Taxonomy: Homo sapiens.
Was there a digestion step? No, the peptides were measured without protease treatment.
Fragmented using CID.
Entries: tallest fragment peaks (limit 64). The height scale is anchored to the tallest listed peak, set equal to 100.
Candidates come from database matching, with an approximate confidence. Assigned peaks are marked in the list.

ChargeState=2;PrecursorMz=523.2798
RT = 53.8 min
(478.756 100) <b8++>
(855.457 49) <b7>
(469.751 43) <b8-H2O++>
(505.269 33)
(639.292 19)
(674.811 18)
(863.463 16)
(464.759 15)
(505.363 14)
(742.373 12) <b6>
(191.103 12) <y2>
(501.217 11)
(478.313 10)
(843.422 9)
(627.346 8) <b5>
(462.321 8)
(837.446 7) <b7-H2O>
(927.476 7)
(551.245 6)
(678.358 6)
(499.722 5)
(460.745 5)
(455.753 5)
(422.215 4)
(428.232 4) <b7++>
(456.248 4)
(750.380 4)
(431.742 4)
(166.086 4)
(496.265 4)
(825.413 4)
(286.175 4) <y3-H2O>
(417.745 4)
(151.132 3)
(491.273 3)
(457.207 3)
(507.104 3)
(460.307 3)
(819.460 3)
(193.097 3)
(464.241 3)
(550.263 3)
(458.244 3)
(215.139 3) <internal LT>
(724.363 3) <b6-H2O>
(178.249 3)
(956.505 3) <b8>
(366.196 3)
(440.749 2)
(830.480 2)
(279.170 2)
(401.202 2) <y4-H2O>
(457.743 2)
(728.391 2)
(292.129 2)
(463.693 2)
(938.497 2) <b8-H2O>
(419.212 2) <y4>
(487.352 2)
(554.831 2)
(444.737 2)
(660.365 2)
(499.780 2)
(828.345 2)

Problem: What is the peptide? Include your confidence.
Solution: ERLDLDLTA
Reliability: 98%